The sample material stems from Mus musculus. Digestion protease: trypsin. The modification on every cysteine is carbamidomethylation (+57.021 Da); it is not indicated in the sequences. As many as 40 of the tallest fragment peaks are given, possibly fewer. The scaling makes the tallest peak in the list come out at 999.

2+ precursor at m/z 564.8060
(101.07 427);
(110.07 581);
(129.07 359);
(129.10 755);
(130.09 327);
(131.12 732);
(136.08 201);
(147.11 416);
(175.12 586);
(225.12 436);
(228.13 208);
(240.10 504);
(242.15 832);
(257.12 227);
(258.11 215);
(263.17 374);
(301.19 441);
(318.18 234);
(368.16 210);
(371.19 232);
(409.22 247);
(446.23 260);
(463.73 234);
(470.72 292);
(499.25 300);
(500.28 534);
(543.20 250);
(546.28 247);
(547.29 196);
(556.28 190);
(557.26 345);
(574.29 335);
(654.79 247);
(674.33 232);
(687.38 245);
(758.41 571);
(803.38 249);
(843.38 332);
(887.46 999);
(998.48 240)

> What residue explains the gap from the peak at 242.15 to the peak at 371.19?
Delta = 129.04; match: glutamate (E) (residue mass 129.04).

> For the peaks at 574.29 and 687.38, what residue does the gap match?
Spacing 113.09 -> leucine or isoleucine (L/I), residue mass 113.08.

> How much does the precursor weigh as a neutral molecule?
The expression (m/z − 1.00728) × 2 evaluates to 1127.597 Da.

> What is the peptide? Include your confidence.
LQEAIQQGNK 99%

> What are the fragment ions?
147.11 = y1 +K, 318.18 = y3 +GN, 446.23 = y4 +Q, 574.29 = y5 +Q, 687.38 = y6 +I, 758.41 = y7 +A, 887.46 = y8 +E, 242.15 = b2 +LQ, 371.19 = b3 +E, 129.10 = y1-H2O, 130.09 = y1-NH3, 557.26 = y5-NH3, 998.48 = y9-NH3, 499.25 = y9-H2O++, 225.12 = b2-NH3, 240.10 = QE-H2O internal, 257.12 = QQ internal, 258.11 = QE internal, 101.07 = Q immonium

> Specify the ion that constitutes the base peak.
m/z 887.46 is assigned as y8, that is, the last 8 residues (EAIQQGNK), charge 1+.

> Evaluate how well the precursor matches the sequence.
Against the calculated m/z of 564.8040, the error is +3.5 ppm.

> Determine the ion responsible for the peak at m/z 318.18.
The signal at m/z 318.18 is annotated y3: the last 3 residues (GNK), charge 1+.